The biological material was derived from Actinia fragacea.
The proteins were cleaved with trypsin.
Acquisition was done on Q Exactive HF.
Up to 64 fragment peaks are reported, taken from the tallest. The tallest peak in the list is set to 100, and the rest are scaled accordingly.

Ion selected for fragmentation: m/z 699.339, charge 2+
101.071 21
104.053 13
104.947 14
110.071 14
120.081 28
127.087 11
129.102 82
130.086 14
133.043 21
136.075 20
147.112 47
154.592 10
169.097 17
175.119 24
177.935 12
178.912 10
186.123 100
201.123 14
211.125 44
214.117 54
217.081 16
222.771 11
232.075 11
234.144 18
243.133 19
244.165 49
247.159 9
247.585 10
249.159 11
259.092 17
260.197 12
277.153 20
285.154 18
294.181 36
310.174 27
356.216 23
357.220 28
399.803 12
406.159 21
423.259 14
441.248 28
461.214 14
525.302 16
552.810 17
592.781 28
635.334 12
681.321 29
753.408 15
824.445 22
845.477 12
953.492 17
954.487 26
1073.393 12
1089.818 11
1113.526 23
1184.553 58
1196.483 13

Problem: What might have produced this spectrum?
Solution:
#1 NVAC[Carbamidomethyl]EAIDKYSK [very high, 99%]

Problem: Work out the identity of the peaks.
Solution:
m/z 129.102: y1-H2O
m/z 130.086: y1-NH3
m/z 133.043: C(cam) immonium
m/z 136.075: Y immonium
m/z 147.112: y1
m/z 186.123: a2
m/z 214.117: b2
m/z 234.144: y2
m/z 285.154: b3
m/z 525.302: y4
m/z 592.781: y10++
m/z 753.408: y6
m/z 824.445: y7
m/z 953.492: y8
m/z 1113.526: y9
m/z 1184.553: y10

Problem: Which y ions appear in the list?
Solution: y1, y2, y4, y6, y7, y8, y9 and y10.